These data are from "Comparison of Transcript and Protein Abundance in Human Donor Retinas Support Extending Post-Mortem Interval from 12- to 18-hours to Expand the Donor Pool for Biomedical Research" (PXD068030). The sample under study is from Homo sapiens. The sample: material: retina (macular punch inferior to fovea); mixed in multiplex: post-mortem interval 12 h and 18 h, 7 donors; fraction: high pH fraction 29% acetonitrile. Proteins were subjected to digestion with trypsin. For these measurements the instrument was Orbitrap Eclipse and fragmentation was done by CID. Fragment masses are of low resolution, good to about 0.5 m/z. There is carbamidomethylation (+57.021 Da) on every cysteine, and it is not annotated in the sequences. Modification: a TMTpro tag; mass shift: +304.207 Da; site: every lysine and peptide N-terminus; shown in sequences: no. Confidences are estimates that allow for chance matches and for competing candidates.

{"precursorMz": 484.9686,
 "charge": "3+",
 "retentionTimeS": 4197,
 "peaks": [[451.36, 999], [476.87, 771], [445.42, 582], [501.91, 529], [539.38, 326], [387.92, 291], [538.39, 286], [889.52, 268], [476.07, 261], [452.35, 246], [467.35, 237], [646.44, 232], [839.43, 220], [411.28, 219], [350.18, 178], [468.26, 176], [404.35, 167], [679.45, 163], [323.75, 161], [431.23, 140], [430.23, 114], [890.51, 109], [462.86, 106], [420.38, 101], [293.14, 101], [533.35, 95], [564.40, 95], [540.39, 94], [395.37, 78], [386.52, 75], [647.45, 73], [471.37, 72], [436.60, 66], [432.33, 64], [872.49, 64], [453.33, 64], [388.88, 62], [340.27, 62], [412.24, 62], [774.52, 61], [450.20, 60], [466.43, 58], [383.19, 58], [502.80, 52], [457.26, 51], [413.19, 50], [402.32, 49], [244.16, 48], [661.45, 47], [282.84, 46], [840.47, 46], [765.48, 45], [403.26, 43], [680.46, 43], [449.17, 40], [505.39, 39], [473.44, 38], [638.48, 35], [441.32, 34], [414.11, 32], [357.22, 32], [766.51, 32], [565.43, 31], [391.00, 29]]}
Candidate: DLLQDLK [0.85]; DILQDLK [0.15]
I/L variants: identical fragment masses.
Chemical formula: C53[13C]14H115N11[15N]4O19; Precursor mass error: -0.3 ppm; Share of listed intensity explained: 48%; Cleavages seen: 6 of 6
Annotated peaks under the best match: y1 at 451.36, y2 at 564.40, y3 at 679.45, y3++ at 340.27, y4++ at 404.35, b1 at 420.38, b2 at 533.35, b3 at 646.44, b3++ at 323.75, b4 at 774.52, b4++ at 387.92, b5 at 889.52, b5++ at 445.42, b6++ at 501.91, y3-H2O at 661.45, a2 at 505.39, y1 isotope at 452.35, y2 isotope at 565.43, b3 isotope at 647.45, y3 isotope at 680.46, b5 isotope at 890.51